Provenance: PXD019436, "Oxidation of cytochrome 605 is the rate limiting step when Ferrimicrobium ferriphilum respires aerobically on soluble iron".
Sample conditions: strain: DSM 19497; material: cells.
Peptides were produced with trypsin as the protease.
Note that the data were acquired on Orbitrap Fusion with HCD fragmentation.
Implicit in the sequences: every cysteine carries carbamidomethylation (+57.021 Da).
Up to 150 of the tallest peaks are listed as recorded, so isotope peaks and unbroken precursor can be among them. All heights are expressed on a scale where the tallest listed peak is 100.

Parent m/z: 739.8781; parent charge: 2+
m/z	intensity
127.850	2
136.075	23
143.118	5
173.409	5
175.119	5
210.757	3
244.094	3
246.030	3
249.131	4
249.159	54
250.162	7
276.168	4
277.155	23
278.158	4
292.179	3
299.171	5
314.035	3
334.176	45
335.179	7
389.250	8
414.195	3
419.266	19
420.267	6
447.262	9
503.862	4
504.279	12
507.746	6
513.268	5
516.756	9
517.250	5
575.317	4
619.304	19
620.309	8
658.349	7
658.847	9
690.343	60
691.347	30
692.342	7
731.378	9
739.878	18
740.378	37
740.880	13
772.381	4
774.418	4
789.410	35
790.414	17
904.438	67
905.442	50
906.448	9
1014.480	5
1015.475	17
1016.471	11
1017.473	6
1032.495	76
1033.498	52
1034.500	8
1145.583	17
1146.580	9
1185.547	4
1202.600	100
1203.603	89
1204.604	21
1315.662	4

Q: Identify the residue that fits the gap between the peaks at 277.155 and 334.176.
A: Observed 57.021, residue mass 57.021, matched to glycine (G).

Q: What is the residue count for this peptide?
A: 13 residues long.

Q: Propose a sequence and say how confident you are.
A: YLGLQDVADDITR (confident)

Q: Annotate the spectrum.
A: 175.119 is y1 +R; 276.168 is y2 +T; 389.250 is y3 +I; 504.279 is y4 +D; 619.304 is y5 +D; 904.438 is y8 +DVA; 1032.495 is y9 +Q; 516.756 is y9^2; 1145.583 is y10 +L; 1202.600 is y11 +G; 1315.662 is y12 +L; 658.349 is y12^2; 277.155 is b2 +YL; 334.176 is b3 +G; 447.262 is b4 +L; 575.317 is b5 +Q; 690.343 is b6 +D; 789.410 is b7 +V; 1014.480 is y9-18; 1015.475 is y9-17; 507.746 is y9-18^2; 772.381 is b7-17; 249.159 is a2; 419.266 is a4; 731.378 is prec-17^2; 739.878 is prec^2; 244.094 is int. QD; 299.171 is int. GLQ; 414.195 is int. GLQD; 136.075 is imm. Y; 250.162 is a2 13C; 278.158 is b2 13C; 335.179 is b3 13C; 420.267 is a4 13C; 620.309 is y5 13C; 658.847 is y12^2 13C; 691.347 is b6 13C; 790.414 is b7 13C; 905.442 is y8 13C; 906.448 is y8 13C2; 1016.471 is y9-17 13C; 1017.473 is y9-17 13C2; 1033.498 is y9 13C; 1034.500 is y9 13C2; 1146.580 is y10 13C; 1203.603 is y11 13C; 1204.604 is y11 13C2

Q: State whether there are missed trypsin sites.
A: Zero.